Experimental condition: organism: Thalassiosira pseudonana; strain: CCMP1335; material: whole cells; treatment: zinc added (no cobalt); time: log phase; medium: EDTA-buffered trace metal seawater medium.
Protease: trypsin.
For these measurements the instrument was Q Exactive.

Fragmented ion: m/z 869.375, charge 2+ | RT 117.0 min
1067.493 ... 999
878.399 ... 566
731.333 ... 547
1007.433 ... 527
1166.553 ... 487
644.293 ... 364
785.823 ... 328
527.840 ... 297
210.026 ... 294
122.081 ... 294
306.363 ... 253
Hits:
  GLGC[+57.0215]DDIEFSPEDAGR	0.60
Fragment matches: {"y6": 644.293, "y7": 731.333, "y8": 878.399, "b9": 1007.433}